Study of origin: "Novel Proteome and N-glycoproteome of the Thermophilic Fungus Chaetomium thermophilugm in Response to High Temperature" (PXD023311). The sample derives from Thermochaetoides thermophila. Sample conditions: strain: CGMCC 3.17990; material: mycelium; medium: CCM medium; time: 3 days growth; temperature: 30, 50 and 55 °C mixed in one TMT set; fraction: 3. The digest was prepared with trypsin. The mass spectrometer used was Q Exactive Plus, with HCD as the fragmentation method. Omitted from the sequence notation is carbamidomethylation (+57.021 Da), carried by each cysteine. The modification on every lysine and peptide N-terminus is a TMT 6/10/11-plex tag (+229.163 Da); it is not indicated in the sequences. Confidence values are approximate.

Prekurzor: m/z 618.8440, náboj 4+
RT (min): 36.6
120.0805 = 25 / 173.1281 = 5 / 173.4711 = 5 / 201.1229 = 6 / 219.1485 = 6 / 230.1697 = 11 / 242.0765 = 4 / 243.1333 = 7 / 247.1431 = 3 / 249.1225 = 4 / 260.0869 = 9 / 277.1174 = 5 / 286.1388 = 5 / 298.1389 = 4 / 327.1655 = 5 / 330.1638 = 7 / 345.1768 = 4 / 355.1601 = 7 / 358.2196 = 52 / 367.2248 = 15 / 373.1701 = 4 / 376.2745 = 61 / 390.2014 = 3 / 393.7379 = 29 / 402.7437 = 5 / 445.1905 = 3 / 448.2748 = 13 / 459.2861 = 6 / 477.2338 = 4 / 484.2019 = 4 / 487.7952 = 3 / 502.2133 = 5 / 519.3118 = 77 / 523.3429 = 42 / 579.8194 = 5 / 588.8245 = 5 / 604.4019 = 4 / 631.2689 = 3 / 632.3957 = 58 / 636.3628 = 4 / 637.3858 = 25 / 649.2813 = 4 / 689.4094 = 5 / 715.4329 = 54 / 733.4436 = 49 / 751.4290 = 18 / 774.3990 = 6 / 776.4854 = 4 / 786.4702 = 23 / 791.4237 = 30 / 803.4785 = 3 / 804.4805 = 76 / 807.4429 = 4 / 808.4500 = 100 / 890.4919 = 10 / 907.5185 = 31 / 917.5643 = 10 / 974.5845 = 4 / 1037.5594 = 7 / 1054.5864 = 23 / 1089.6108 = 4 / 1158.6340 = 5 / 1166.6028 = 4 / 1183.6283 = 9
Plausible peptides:
1. FAAITALGDSLEFVGNNFK	very strong, 99%
Modified residues: only the fixed ones
Formula: C109[13C]8H180N24[15N]2O32
Theoretical neutral mass: 2471.3466 Da
Mass error: +0.1 ppm
Bonds covered: 16 of 18
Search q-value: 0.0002
From protein: Importin-95 (CTHT_0012280, G0S143)
Location: 199-217
Taxon: Chaetomium thermophilum
Residues whose order the peaks leave open: F1-A2, S10-L11
What each peak is: y5 (808.4500), b3 (519.3118), b6 (804.4805), y1 (376.2745), b4 (632.3957), b5-18 (715.4329), b5 (733.4436), y2 (523.3429), y6 (907.5185), y5-17 (791.4237), y3 (637.3858), immonium F (120.0805), b6-18 (786.4702), y7 (1054.5864), y4 (751.4290), b2 (448.2748), cleaved tag (230.1697), y6-17 (890.4919), b7 (917.5643), internal-GDS (260.0869), y8 (1183.6283), internal-LE (243.1333), internal-SLE (330.1638), y7-17 (1037.5594), internal-FV-28 (219.1485), internal-SL (201.1229), b10-18 (1158.6340), internal-EF (277.1174), internal-SL-28 (173.1281), internal-LGD (286.1388), internal-LGDS (373.1701), y8-17 (1166.6028), internal-GDS-18 (242.0765), b8 (974.5845), internal-SLEF (477.2338), b9 (1089.6108), a6 (776.4854), a4 (604.4019), internal-EF-28 (249.1225), internal-LEF (390.2014), internal-DSLE (445.1905), internal-FV (247.1431)